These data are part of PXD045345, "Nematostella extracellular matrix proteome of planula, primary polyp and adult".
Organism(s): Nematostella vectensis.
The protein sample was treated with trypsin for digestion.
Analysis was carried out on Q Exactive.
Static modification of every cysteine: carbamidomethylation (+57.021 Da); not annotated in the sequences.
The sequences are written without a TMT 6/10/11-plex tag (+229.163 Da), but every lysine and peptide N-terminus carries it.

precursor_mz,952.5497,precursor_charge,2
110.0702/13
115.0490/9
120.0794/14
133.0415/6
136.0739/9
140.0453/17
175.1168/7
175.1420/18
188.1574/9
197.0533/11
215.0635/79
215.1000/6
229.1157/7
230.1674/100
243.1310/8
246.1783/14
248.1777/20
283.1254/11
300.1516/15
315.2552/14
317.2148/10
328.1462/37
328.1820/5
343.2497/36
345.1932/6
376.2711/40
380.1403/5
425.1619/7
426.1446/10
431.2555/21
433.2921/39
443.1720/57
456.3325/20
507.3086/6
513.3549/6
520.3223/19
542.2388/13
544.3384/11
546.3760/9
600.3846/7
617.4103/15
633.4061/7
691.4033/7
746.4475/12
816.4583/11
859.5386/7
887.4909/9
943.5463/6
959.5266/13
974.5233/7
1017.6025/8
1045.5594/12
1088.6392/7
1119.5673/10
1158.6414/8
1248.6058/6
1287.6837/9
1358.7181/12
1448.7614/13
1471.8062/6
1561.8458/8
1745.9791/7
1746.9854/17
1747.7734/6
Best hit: LIGSSEASAIEAIGK (confidence 99%)
Mods: only the fixed ones
Error: -9.6 ppm
Cleavages seen: 13 of 14
Protein match: Band 7 domain-containing protein (NEMVEDRAFT_v1g189130, A7SF43)
Position in protein: 321-335
Observed mass: 1903.085 Da
Residues the ladder does not order: S5-E6
Explained peaks: y1 = 376.2711; y2 = 433.2921; y3 = 546.3760; y4 = 617.4103; y5 = 746.4475; y6 = 859.5386; y8 = 1017.6025; y9 = 1088.6392; y13 = 1448.7614; y14 = 1561.8458; b1 = 343.2497; b2 = 456.3325; b3 = 513.3549; b4 = 600.3846; b6 = 816.4583; b7 = 887.4909; b8 = 974.5233; b9 = 1045.5594; b10 = 1158.6414; b11 = 1287.6837; b12 = 1358.7181; b13 = 1471.8062; a1 = 315.2552; parent-H2O^2+ = 943.5463; cleaved tag = 230.1674